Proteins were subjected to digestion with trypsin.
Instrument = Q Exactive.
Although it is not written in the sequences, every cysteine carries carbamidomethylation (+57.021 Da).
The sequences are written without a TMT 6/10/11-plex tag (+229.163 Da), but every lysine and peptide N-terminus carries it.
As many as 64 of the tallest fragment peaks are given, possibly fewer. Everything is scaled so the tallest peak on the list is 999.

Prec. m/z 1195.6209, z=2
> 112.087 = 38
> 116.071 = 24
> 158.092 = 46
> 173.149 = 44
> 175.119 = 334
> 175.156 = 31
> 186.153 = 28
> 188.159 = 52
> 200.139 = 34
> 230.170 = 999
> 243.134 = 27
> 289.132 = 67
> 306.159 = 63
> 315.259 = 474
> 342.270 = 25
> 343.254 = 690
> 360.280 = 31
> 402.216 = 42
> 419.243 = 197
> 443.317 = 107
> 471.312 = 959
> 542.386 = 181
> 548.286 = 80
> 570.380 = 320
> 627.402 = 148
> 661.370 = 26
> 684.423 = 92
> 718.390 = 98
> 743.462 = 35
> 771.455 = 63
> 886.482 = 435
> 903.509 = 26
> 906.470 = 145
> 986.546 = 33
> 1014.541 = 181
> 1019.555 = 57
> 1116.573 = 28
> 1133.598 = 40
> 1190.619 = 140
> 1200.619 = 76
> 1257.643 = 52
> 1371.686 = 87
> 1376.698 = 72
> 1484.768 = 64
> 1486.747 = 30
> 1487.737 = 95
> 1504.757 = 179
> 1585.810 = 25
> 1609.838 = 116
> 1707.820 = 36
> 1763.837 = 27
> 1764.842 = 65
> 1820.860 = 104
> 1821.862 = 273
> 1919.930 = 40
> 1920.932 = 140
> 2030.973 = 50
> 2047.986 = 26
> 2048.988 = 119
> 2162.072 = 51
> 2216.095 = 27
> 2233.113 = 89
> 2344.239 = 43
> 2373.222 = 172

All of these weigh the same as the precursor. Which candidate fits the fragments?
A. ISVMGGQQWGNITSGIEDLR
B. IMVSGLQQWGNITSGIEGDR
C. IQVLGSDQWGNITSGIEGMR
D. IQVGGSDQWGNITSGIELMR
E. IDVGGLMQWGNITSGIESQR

Answer: D, IQVGGSDQWGNITSGIELMR.

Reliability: 99%
Assigned peaks:
230.170: whole tag
471.312: b2
343.254: b1
315.259: a1
886.482: b7
175.119: y1
570.380: b3
419.243: y3
542.386: a3
1014.541: b8
1504.757: y13
627.402: b4
906.470: y8
1190.619: y11
443.317: a2
1820.860: y17
718.390: y6
1487.737: y13-NH3
684.423: b5
1371.686: b11
548.286: y4
1200.619: b9
1376.698: y12
289.132: y2-NH3
1484.768: b12
771.455: b6
306.159: y2
1019.555: y9
1257.643: b10
2030.973: y19-NH3
158.092: y1-NH3
402.216: y3-NH3
1919.930: y18
1133.598: y10
112.087: imm R-NH3
743.462: a6
986.546: a8
1486.747: y13-H2O
1116.573: y10-NH3
243.134: internal IE
1763.837: y16
661.370: y5
2047.986: y19
1585.810: b13